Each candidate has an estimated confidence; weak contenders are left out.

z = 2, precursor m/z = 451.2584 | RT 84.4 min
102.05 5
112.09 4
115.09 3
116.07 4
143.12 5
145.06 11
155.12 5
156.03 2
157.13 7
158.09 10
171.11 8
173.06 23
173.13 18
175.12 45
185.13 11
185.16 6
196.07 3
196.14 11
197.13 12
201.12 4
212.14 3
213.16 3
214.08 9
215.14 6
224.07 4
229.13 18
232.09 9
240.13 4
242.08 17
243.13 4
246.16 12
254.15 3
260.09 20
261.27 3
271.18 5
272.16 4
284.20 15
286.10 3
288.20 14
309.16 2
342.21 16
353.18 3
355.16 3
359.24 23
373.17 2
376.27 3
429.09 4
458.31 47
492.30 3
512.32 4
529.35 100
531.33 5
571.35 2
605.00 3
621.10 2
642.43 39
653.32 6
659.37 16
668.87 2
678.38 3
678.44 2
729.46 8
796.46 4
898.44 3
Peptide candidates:
  DGSLAVLAR, 0.99
Modifications: none
Molecular formula: C38H68N12O13
Precursor mass error: -0.7 ppm
Bonds covered: 7 of 8
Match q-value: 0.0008
Source protein: Death domain-containing protein (MGAL_10B054177, A0A8B6EY39)
Protein positions: 47-55
Neutral mass: 900.502 Da
Identified fragments:
y1 175.12
y2 246.16
y3 359.24
y4 458.31
y5 529.35
y6 642.43
y7 729.46
b2 173.06
b3 260.09
b4 373.17
y1-NH3 158.09
y2-NH3 229.13
y3-NH3 342.21
y5-NH3 512.32
b3-H2O 242.08
b4-H2O 355.16
a2 145.06
a3 232.09
internal AV-CO 143.12
internal LA-CO 157.13
internal AV 171.11
internal SL-CO 173.13
internal LA 185.13
internal VL-CO 185.16
internal SL 201.12
internal VL 213.16
internal SLA-H2O 254.15
internal SLA 272.16
internal LAV 284.20
R-NH3 immonium 112.09

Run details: The sample was obtained from Mytilus galloprovincialis. Recorded for this sample: run type: fraction series; material: gills; mixed conditions: control, solvent control (acetone) and TDCPP 10 µg/L at 7 and 28 days; extract: high pH reversed-phase peptide fraction; fraction: fraction 1. Digestion of the proteins employed trypsin. Instrument used: LTQ Orbitrap Elite.